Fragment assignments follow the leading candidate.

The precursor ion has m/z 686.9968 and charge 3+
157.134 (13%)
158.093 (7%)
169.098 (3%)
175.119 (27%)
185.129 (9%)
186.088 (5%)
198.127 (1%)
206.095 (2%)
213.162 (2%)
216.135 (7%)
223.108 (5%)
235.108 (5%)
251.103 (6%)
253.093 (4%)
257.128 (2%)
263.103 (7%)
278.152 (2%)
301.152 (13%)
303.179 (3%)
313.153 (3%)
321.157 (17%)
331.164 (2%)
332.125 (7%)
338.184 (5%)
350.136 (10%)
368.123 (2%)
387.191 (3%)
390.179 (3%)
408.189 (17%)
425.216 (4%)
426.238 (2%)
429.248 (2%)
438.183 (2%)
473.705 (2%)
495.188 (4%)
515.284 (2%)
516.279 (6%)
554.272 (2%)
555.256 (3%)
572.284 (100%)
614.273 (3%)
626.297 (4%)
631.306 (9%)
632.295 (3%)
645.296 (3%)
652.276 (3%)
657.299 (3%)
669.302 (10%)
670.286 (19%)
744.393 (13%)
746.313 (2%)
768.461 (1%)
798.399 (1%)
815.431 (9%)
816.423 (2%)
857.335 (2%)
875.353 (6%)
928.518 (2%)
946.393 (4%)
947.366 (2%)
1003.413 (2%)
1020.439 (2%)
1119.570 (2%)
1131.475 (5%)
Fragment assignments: y3 (301.152) | y4 (429.248) | y5 (516.279) | y6 (631.306) | y7 (744.393) | y8 (815.431) | y9 (928.518) | b2 (185.129) | b7 (746.313) | b8 (875.353) | b9 (946.393) | b10 (1003.413) | b11 (1131.475) | y2-H2O (186.088) | y6-NH3 (614.273) | y8-NH3 (798.399) | b8-H2O (857.335) | a2 (157.134) | int AGQ (257.128) | int DSK-H2O (313.153) | int DSK (331.164) | int ALDS (387.191)
Peptide call: ALTDC[+57.0215]ANEAGQLALDSKPAN, probability 99%
Modified residues: carbamidomethylation on C5 | Molecular formula: C84H139N25O33S | Monoisotopic mass: 2057.9688 Da | Mass error: -0.1 ppm | Matched intensity: 27% | Backbone bonds with an ion: 12 of 19 | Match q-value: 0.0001 | Source protein: Uncharacterized protein (A0A8R2R4S7) | Location: 97-116

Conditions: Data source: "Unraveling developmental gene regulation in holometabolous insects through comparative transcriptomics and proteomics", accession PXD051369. Derived from Bombyx mori. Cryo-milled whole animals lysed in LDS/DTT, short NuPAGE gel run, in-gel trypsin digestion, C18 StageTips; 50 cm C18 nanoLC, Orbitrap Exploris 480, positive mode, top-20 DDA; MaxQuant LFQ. Sample conditions: material: whole animal; time: pupa, day 3 post-pupation; stage: pupa. Protein cleavage by trypsin. These are HCD spectra acquired on Orbitrap Exploris 480.